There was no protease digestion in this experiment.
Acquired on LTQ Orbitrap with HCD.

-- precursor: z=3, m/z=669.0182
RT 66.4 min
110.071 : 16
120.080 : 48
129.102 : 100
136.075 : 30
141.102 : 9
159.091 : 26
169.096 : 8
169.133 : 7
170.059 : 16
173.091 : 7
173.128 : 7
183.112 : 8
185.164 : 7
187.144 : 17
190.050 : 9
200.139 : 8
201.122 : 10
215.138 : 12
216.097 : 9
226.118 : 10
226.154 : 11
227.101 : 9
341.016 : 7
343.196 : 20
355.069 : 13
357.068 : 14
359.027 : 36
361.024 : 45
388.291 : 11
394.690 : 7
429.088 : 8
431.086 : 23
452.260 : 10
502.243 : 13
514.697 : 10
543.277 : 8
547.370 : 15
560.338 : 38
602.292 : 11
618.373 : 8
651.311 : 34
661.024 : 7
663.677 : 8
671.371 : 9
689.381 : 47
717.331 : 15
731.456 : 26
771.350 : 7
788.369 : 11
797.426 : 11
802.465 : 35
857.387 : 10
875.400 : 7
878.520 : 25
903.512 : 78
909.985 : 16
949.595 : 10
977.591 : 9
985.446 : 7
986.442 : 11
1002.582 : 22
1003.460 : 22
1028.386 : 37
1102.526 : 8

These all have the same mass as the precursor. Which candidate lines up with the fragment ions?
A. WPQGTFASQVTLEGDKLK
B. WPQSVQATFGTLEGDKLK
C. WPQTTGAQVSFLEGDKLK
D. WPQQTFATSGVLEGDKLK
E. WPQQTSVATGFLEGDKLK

WPQGTFASQVTLEGDKLK, choice A.

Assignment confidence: very high
Assigned peaks:
y3	388.29
y5	560.34
y6	689.38
y7	802.47
y8	903.51
y8++	452.26
y9	1002.58
y15++	797.43
y17++	909.99
b6	717.33
b7	788.37
b8	875.40
b9	1003.46
b10	1102.53
y1-H2O	129.10
y6-H2O	671.37
b7-NH3	771.35
b8-H2O	857.39
b9-H2O	985.45
b9-NH3	986.44
PQGTFA internal	602.29
immonium F	120.08
immonium W	159.09